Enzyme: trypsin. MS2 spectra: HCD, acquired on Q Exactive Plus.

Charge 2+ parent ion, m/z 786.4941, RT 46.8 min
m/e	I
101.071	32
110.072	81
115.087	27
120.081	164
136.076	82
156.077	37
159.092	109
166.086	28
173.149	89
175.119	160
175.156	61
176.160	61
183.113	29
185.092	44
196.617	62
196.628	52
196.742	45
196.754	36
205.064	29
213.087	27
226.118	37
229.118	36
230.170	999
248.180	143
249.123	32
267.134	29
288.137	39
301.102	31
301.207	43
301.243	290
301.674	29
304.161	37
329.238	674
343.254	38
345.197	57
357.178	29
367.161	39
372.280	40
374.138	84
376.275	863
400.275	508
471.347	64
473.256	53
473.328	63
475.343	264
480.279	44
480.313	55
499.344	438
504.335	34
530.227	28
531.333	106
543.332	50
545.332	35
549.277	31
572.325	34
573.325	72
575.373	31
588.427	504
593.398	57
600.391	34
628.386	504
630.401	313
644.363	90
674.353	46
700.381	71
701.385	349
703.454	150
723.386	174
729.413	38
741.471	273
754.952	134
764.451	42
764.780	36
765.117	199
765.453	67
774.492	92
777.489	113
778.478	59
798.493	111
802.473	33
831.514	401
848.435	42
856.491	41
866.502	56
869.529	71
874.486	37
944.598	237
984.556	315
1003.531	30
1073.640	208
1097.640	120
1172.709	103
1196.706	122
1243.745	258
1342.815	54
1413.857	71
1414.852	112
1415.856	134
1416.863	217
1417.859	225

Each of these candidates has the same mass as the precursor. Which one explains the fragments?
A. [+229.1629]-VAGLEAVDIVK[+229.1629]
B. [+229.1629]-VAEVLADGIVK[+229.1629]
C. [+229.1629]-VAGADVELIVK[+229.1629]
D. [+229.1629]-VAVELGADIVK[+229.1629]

[+229.1629]-VAVELGADIVK[+229.1629], choice D.

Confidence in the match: 0.99
Annotation: 230.170: tag ion, 376.275: y1, 329.238: b1, 400.275: b2, 588.427: y3, 628.386: b4, 499.344: b3, 831.514: y6, 984.556: b8, 301.243: a1, 741.471: b5, 475.343: y2, 1243.745: y10, 944.598: y7, 1073.640: y8, 703.454: y4, 1196.706: b10, 1097.640: b9, 777.489: p-H2O++, 798.493: b6, 1172.709: y9, 774.492: y5, 869.529: b7, 471.347: a3, 372.280: a2, 229.118: internal VE, 600.391: a4, 357.178: internal LGAD